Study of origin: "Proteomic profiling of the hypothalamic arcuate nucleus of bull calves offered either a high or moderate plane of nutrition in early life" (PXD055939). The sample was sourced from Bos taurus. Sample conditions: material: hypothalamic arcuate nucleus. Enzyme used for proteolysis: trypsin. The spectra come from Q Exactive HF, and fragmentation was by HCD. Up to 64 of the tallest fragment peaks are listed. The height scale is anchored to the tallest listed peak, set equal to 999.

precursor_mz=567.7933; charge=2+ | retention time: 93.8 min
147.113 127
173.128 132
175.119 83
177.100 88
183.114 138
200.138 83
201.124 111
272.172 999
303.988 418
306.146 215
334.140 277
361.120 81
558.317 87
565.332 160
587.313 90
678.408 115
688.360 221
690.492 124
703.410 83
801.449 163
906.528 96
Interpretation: (+42.01)-SGFLTSLDPR
Confidence: 99%
Runners-up: none
Modifications: acetylation on the N-terminus
Calculated monoisotopic mass: 1133.5717 Da
Mass error: +0.3 ppm
Intensity explained: 62%
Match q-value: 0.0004
Species: Bos taurus
Observed mass: 1133.572 Da
Order not fixed by the main ion series: S1-F3, S6-D8
Peak identities:
147.113 127 unknown
173.128 132 internal SL-CO
175.119 83 y1
177.100 88 unknown
183.114 138 internal SL-H2O
200.138 83 unknown
201.124 111 internal SL
272.172 999 y2
303.988 418 unknown
306.146 215 a3
334.140 277 b3
361.120 81 unknown
558.317 87 unknown
565.332 160 unknown
587.313 90 y5
678.408 115 unknown
688.360 221 y6
690.492 124 unknown
703.410 83 unknown
801.449 163 y7
906.528 96 unknown